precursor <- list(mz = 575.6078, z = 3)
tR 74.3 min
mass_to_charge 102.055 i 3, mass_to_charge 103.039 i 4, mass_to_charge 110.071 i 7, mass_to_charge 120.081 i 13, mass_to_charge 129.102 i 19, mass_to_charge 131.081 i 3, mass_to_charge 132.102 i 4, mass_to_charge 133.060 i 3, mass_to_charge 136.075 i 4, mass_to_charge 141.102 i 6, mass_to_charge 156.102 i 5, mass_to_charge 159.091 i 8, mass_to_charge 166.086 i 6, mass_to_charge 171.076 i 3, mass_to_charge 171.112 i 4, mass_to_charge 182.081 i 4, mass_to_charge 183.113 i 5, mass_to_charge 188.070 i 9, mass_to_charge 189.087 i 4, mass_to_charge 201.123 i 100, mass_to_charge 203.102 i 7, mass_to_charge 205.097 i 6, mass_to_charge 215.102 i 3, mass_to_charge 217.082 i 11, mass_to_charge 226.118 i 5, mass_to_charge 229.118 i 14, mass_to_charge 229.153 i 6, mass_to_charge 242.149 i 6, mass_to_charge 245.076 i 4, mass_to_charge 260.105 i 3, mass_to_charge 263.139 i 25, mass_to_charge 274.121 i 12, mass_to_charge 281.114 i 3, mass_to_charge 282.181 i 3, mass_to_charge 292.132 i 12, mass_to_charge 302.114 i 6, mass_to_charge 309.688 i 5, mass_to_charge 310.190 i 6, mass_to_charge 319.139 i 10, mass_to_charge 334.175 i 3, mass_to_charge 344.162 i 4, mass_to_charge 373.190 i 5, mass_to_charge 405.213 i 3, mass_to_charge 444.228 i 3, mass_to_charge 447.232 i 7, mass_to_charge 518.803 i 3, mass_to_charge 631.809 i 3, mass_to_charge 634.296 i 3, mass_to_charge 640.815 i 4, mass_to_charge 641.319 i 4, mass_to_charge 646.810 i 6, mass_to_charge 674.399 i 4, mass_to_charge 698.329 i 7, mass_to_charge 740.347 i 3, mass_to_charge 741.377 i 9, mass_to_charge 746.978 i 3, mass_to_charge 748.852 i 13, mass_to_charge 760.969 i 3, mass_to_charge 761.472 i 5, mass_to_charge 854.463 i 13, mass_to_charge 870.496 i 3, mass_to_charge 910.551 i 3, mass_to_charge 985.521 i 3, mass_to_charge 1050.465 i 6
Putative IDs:
1. DITDEDSFQKVKNW (confident)
Formula: C76H113N19O27
Monoisotopic mass: 1723.8053 Da
Intensity explained: 45%
Bonds covered: 7 of 13
Protein match: Ras-related protein Rab-21 (RAB21, Q9UL25)
Location: 100-113
Taxon: Homo sapiens
Peak labels: 102.055 is Imm-E | 120.081 is Imm-F | 159.091 is Imm-W | 189.087 is TD-CO internal | 201.123 is a2 | 205.097 is y1 | 217.082 is TD internal | 229.118 is b2 | 245.076 is DE internal | 302.114 is y2-NH3 | 319.139 is y2 | 447.232 is y3 | 631.809 is y10-H2O²⁺ | 640.815 is y10²⁺ | 641.319 is y10²⁺ isotope | 674.399 is y5 | 698.329 is y11²⁺ | 748.852 is y12²⁺

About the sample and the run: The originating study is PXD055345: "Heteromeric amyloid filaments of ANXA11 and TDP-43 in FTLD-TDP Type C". The analysed material came from Homo sapiens. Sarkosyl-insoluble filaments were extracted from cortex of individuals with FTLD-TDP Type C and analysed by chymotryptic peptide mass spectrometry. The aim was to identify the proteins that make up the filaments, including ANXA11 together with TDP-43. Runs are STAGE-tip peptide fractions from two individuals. The protease used was chymotrypsin. Mass spectrometer Q Exactive Plus, fragmentation HCD.